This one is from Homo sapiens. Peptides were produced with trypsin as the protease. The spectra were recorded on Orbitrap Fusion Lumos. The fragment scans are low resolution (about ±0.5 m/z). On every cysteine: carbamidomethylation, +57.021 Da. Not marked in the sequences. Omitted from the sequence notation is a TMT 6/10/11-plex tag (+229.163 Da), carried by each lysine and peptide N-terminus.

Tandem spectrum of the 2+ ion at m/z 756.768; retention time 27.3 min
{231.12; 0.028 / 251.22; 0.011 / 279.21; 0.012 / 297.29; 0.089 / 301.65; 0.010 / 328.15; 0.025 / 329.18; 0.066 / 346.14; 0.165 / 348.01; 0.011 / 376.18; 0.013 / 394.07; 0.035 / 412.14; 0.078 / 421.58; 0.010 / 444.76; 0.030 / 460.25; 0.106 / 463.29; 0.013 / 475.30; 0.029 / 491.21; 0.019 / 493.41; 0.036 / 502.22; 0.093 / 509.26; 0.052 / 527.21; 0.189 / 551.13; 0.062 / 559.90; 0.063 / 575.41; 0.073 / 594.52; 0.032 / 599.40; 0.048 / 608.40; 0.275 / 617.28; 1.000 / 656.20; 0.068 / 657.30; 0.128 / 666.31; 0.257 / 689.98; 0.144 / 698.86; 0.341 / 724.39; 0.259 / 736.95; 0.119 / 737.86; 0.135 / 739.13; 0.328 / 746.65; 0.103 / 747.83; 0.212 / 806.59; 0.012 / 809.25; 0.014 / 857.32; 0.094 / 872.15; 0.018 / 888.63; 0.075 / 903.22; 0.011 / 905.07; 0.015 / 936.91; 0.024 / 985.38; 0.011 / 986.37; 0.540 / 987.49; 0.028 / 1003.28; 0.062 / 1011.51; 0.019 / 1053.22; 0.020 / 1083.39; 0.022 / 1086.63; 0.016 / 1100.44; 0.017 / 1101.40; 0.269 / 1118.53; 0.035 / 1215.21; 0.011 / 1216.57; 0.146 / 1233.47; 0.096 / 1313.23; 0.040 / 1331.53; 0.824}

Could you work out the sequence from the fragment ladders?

The precursor is at m/z 756.768, its charge is 2+, and its neutral mass is 1511.521 Da.

y-ion series, C-terminus onward, starting at 19.018 (water plus a proton):
y2 297.29: +278.27 = a gap that fits D + Y, or F + M, or M + M(+15.99) (order open)
y3 412.14: +114.85 = D
y4 527.21: +115.07 = D
y5 656.20: +128.99 = E
End of the y ladder to MH+: 856.33 = an open gap

Start at 1.007 (a proton) and follow the b series from the N-terminus:
b1 329.18: +328.17 = V with the terminal +229.16
b2 460.25: +131.07 = M
b3 575.41: +115.16 = D
b ion 857.32: +281.91 = an open gap
b ion 986.37: +129.05 = E
b ion 1101.40: +115.03 = D
b ion 1216.57: +115.17 = D
b ion 1331.53: +114.96 = D
Step from the last b ion to MH+ less water: 162.99 = Y

Reading, N- to C-terminus: VMD(281.91 Da)EDDDY (unresolved stretches are given as masses).

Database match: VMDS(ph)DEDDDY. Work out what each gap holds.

- S(ph)D: calculated 282.025, observed 281.91
The peptide's calculated mass is 1511.521 Da.

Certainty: 0.99
Labelled peaks: 297.29: y2 | 412.14: y3 | 527.21: y4 | 656.20: y5 | 329.18: b1 | 460.25: b2 | 575.41: b3 | 857.32: b5 | 986.37: b6 | 1101.40: b7 | 1216.57: b8 | 1331.53: b9 | 394.07: y3-H2O | 509.26: y4-H2O | 724.39: b4-H2O | 1083.39: b7-H2O | 1118.53: b8-H3PO4 | 1233.47: b9-H3PO4 | 617.28: b9-H3PO4++ | 747.83: prec-H2O++ | 987.49: b6 isotope